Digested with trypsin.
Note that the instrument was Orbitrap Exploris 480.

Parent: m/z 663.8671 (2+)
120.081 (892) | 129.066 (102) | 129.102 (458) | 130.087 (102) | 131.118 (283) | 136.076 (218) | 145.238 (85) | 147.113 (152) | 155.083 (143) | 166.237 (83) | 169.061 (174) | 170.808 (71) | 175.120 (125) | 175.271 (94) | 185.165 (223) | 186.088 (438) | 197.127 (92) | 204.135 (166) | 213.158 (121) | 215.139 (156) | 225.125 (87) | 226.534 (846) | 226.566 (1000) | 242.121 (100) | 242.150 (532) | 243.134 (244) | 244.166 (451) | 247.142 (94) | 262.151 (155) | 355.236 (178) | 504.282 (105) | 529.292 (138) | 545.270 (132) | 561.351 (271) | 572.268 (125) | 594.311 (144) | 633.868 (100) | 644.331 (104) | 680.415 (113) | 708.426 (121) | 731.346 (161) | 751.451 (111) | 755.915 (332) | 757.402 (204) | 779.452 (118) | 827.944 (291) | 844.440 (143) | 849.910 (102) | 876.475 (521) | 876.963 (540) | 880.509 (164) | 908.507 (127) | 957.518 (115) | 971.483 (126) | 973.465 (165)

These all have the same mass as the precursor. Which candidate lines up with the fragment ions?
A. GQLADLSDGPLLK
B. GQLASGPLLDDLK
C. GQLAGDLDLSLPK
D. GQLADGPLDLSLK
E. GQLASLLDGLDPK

E, i.e. GQLASLLDGLDPK. b and y ion matches: 3 for A, 3 for B, 4 for C, 3 for D and 7 for E.

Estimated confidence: 0.98
Fragment ions: y1-H2O (129.102); y2 (244.166); b2 (186.088); y7 (757.402); b2-NH3 (169.061); y1 (147.113); y5 (529.292); y9 (957.518); y6 (644.331); y1-NH3 (130.087)